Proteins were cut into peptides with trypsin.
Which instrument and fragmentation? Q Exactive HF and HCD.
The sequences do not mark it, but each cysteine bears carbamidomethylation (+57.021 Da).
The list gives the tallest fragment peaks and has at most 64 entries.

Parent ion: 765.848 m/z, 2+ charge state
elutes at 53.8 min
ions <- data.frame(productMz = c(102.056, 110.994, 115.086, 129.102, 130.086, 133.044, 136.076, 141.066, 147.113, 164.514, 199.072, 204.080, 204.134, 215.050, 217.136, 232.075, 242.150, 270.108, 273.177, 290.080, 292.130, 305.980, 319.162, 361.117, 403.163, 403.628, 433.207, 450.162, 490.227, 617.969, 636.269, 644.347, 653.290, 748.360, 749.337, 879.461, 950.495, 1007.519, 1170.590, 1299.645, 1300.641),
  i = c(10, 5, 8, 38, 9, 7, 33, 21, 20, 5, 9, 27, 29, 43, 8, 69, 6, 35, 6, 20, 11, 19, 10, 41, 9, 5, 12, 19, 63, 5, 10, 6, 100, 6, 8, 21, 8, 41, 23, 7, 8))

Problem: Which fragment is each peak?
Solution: [(102.056, "imm(E)"), (129.102, "y1-H2O"), (130.086, "y1-NH3"), (133.044, "imm(C(cam))"), (136.076, "imm(Y)"), (147.113, "y1"), (204.080, "a2"), (204.134, "y2"), (232.075, "b2"), (242.150, "internal GAL"), (290.080, "internal CE"), (292.130, "internal YGA"), (319.162, "y3"), (361.117, "b3"), (433.207, "y4"), (450.162, "internal YGND"), (490.227, "y5"), (636.269, "y6-NH3"), (653.290, "y6"), (748.360, "y7-H2O"), (879.461, "y8"), (950.495, "y9"), (1007.519, "y10"), (1170.590, "y11")]

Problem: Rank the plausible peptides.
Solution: ACEYGALIYGNDGK
Certainty: 0.99

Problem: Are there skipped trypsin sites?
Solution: It has none.

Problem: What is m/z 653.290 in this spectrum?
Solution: The peak at m/z 653.290 comes from y6, that is, the last 6 residues (YGNDGK), charge 1+.

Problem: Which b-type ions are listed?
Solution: b2 and b3.

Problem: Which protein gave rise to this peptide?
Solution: Oxidoreductase, Fe-S subunit (CD630_21780, Q185W6), residues 95 to 108.